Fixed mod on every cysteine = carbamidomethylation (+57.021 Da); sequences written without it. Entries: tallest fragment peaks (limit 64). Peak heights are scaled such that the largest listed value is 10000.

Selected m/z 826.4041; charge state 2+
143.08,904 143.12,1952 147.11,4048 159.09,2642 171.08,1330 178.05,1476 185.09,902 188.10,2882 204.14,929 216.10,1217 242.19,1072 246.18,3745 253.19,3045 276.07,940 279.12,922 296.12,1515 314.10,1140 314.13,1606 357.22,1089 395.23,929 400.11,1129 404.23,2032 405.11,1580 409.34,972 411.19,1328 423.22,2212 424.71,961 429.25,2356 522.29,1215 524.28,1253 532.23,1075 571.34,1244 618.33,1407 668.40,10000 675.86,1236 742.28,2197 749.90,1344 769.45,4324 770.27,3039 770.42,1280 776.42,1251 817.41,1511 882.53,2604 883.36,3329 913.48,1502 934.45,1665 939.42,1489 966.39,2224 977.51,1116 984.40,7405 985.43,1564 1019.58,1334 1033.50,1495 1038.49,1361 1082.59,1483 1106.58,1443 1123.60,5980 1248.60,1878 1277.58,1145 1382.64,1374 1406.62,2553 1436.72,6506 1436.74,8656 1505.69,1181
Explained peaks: y1 147.11; y2 246.18; y5 571.34; y6 668.40; y7 769.45; y8 882.53; y9 1019.58; y11 2+ 618.33; y12 2+ 675.86; b6 770.27; b7 883.36; b8 984.40; b11 1277.58; b12 1406.62; b13 1505.69; y3-H2O 357.22; b8-H2O 966.39; b9-H2O 2+ 532.23; a6 742.28; int(TPPV) 395.23; int(PPVE) 423.22; int(PPVEV) 522.29; imm W 159.09
Candidate sequences:
1) WDDESHITPPVEVK, 0.99
Theoretical neutral mass: 1650.7890 Da
Precursor mass error: +2.8 ppm
Intensity explained: 45%
Backbone bonds with an ion: 10 of 13
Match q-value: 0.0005
Observed mass: 1650.794 Da

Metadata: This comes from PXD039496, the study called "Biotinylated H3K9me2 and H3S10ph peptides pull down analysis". This one is from Mus musculus. Mouse spermatogonial stem cells were differentiated in vitro for 48 h by co-culture with testicular somatic cells, and lysates were used for pull-down with biotinylated histone H3 peptides. Unmodified H3, H3K9me2 and H3S10ph peptide baits (three replicates each) were compared to identify modification-specific binding proteins. Conditions of this sample: strain: EGFP-SSC cell line; material: spermatogonial stem cell lysate; treatment: H3K9me2 peptide bait; time: 48 h differentiation co-culture; extract: biotin-streptavidin peptide pull-down, on-bead digest. Proteolysis: trypsin. Which instrument? Orbitrap Fusion Lumos. Charge deconvolution was applied to those fragments whose charge was readable.